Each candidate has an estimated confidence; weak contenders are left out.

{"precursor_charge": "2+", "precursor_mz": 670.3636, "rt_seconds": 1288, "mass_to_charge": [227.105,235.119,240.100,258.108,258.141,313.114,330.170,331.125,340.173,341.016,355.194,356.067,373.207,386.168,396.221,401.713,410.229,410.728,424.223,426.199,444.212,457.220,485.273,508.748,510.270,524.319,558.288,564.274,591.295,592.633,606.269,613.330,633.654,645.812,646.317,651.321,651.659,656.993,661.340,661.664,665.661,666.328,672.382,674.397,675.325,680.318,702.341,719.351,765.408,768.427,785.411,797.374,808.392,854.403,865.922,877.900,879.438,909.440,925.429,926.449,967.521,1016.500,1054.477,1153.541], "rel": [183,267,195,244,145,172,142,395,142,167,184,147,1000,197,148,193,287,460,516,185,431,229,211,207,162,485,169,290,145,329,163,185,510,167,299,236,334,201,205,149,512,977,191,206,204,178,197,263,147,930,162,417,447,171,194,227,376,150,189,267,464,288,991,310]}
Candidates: {"NSELKPGGAIPEK": "probable, 90%"}
Calculated monoisotopic mass: 1338.7143 Da | Explained intensity: 21% | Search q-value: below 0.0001 | Precursor neutral mass: 1338.713 Da
Interpreted peaks: 373.207 (y_3 +PEK), 768.427 (y_8), 331.125 (b_3 +NSE), 444.212 (b_4 +L), 967.521 (b_10), 355.194 (y_3-H2O), 313.114 (b_3-H2O), 426.199 (b_4-H2O), 396.221 (internal-PGGAI)

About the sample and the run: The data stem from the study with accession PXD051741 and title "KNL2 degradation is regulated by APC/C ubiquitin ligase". Species sampled: Arabidopsis thaliana. Recorded for this sample: extract: IgG bead affinity purification, in-gel tryptic digest. Cleavage enzyme: trypsin. Run on maXis.